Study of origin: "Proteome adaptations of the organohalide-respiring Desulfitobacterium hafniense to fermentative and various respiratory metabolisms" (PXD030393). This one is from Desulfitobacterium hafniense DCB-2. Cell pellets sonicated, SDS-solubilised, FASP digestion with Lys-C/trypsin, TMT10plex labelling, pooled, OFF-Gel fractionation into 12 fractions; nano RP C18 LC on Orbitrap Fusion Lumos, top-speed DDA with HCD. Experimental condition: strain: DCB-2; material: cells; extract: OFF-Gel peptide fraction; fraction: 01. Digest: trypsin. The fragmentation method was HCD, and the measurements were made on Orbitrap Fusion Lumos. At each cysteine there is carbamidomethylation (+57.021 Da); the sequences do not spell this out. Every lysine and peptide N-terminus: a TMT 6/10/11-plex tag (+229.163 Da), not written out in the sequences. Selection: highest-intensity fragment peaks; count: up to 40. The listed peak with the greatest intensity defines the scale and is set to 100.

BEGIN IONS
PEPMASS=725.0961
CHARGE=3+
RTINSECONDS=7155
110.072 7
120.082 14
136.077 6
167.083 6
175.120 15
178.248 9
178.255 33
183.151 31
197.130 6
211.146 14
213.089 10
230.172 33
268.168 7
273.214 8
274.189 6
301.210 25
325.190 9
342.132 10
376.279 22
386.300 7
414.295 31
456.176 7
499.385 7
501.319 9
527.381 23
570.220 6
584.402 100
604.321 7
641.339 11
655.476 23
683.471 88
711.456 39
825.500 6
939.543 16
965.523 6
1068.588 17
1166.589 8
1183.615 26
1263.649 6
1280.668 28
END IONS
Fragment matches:
  175.120 y1
  274.189 y2
  501.319 y4
  711.456 y6
  825.500 y7
  939.543 y8
  1068.588 y9
  1183.615 y10
  1280.668 y11
  301.210 b1
  414.295 b2
  527.381 b3
  584.402 b4
  683.471 b5
  1166.589 y10-NH3
  1263.649 y11-NH3
  273.214 a1
  386.300 a2
  499.385 a3
  655.476 a5
  183.151 int PI-CO
  197.130 int VP
  211.146 int PI
  213.089 int PD
  325.190 int NPI
  342.132 int PDE
  456.176 int PDEN
  570.220 int PDENN
  230.172 cleaved tag
Match: ALIGVPIPDENNPINIVR (99%)
Precursor mass error: +9.0 ppm
Share of listed intensity explained: 83%
Bond coverage: 14 of 17
From protein: Hydrogen:quinone oxidoreductase (Dhaf_2742, B8FWF6)
Stretches of unproven order: P6-I7, P13-I14, N15-I16